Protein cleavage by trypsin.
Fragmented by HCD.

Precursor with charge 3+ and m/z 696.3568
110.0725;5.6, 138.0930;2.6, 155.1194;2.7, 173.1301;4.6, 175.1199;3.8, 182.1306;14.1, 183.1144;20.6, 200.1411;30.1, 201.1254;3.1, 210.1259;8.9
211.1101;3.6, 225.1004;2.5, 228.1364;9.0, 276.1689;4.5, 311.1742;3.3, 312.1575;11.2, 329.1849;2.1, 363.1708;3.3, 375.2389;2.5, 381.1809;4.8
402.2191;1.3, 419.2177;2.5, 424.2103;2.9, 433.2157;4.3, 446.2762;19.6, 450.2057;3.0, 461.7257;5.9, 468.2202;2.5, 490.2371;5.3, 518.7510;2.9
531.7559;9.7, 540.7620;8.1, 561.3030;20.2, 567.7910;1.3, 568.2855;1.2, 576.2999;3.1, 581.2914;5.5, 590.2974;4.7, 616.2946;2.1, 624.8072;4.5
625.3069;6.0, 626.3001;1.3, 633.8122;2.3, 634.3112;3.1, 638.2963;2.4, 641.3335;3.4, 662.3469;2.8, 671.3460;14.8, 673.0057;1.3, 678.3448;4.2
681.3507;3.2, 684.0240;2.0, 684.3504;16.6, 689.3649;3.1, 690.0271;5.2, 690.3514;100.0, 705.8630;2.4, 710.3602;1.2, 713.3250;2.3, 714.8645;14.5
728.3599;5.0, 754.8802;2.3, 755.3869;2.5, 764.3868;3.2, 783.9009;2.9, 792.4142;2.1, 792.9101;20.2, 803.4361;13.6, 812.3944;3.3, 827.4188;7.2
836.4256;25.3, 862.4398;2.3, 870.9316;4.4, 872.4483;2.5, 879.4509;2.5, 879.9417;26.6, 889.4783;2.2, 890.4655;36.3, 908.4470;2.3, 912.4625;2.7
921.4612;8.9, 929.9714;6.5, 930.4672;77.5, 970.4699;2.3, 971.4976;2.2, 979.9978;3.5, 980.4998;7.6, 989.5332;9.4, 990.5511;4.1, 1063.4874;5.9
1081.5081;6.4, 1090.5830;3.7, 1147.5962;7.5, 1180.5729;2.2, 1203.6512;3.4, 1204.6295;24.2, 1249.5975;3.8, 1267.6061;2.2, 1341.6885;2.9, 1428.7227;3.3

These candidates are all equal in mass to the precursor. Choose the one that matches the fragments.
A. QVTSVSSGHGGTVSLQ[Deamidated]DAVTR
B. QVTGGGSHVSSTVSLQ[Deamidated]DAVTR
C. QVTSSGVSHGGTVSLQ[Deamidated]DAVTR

C, which is QVTSSGVSHGGTVSLQ[Deamidated]DAVTR. Tally of matched b and y ions: 21 for A, 16 for B and 24 for C.

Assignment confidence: 99%
Interpreted peaks:
* 110.07 = imm H
* 173.13 = int VT-28
* 175.12 = y1
* 183.11 = int VT-18
* 200.14 = a2
* 201.13 = int VT
* 210.13 = b2-18
* 211.11 = b2-17
* 225.10 = int SH
* 228.14 = b2
* 276.17 = y2
* 311.17 = b3-18
* 312.16 = b3-17
* 329.18 = b3
* 375.24 = y3
* 402.22 = y7^2
* 433.22 = b9-18^2
* 446.28 = y4
* 461.73 = b10-18^2
* 490.24 = b11-18^2
* 540.76 = b12-18^2
* 561.30 = y5
* 590.30 = b13-18^2
* 633.81 = b14-18^2
* 634.31 = b14-17^2
* 641.33 = b7-18
* 662.35 = y13-18^2
* 671.35 = y13^2
* 690.35 = y6
* 705.86 = y14-18^2
* 714.86 = y14^2
* 728.36 = b8-18
* 754.88 = b16-18^2
* 755.39 = y15-18^2
* 783.90 = y16-18^2
* 792.91 = y16^2
* 803.44 = y7
* 812.39 = b17-18^2
* 827.42 = y17-18^2
* 836.43 = y17^2
* 870.93 = y18-18^2
* 872.45 = y8-18
* 879.94 = y18^2
* 890.47 = y8
* 921.46 = y19-18^2
* 930.47 = y19^2
* 971.50 = y20-17^2
* 980.00 = y20^2
* 980.50 = y20^2 M+1
* 989.53 = y9
* 1081.51 = b12-17
* 1090.58 = y10
* 1147.60 = y11
* 1180.57 = b13-17
* 1204.63 = y12
* 1267.61 = b14-17
* 1341.69 = y13
* 1428.72 = y14